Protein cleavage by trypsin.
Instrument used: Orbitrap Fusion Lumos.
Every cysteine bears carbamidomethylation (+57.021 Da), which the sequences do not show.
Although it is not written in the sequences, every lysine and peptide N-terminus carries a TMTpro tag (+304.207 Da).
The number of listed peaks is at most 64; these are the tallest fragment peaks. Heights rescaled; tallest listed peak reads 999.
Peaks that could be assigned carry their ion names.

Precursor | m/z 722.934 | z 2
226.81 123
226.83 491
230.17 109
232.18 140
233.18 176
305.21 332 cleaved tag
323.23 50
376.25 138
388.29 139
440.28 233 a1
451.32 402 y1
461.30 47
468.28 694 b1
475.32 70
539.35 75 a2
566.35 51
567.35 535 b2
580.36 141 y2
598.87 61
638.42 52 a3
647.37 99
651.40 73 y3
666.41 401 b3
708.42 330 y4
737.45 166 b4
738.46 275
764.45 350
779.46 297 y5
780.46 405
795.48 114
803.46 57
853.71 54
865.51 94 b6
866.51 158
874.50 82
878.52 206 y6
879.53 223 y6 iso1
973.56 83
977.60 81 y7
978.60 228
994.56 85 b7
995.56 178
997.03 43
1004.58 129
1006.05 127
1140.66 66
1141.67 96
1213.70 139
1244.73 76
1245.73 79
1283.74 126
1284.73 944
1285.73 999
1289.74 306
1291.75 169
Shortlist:
#1 YVVAGAEK (very strong, 99%)
Modifications: only the fixed ones
Formula: C54[13C]14H111N11[15N]4O18
Calculated monoisotopic mass: 1443.8583 Da
Precursor neutral mass: 1443.853 Da
Stretches of unproven order: none
Probably co-isolated: AVGDGVAVKPTDK/3 at m/z 723.77, with b2 475.32, y2 566.35, b4 647.37, y4 764.45, b6 803.46, b7 874.50, b8 973.56